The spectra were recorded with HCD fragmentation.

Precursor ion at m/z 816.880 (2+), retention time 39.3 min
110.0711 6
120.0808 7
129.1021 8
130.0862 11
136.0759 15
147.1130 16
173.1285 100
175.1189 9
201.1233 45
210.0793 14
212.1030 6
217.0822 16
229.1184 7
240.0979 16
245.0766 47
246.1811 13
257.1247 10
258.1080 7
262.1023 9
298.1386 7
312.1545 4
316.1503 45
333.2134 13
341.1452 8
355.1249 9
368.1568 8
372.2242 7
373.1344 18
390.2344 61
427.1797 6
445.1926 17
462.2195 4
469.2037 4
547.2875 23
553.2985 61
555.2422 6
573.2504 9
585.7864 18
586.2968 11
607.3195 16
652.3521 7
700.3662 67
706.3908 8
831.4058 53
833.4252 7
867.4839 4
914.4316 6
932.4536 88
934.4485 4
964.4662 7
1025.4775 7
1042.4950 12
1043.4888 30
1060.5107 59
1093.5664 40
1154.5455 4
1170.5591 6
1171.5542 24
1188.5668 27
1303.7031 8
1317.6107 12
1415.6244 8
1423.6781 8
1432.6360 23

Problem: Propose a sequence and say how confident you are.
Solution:
1. SLDEQQTMFYGSVK	very high

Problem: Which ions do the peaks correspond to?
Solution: 120.0808 = imm F, 129.1021 = y1-H2O, 130.0862 = y1-NH3, 136.0759 = imm Y, 147.1130 = y1, 173.1285 = a2, 201.1233 = b2, 217.0822 = int(DE-CO), 229.1184 = int(LD), 240.0979 = int(EQ-H2O), 245.0766 = int(DE), 246.1811 = y2, 257.1247 = int(QQ), 258.1080 = int(EQ), 298.1386 = b3-H2O, 316.1503 = b3, 333.2134 = y3, 355.1249 = int(DEQ-H2O), 372.2242 = y4-H2O, 373.1344 = int(DEQ), 390.2344 = y4, 427.1797 = b4-H2O, 445.1926 = b4, 553.2985 = y5, 555.2422 = b5-H2O, 573.2504 = b5, 585.7864 = y10-H2O++, 700.3662 = y6, 831.4058 = y7, 932.4536 = y8, 1042.4950 = y9-H2O, 1043.4888 = y9-NH3, 1060.5107 = y9, 1170.5591 = y10-H2O, 1171.5542 = y10-NH3, 1188.5668 = y10, 1317.6107 = y11, 1415.6244 = y12-NH3, 1432.6360 = y12

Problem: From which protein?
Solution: Vasoactive intestinal polypeptide receptor 1 (VIPR1, P32241), residues 130 to 143.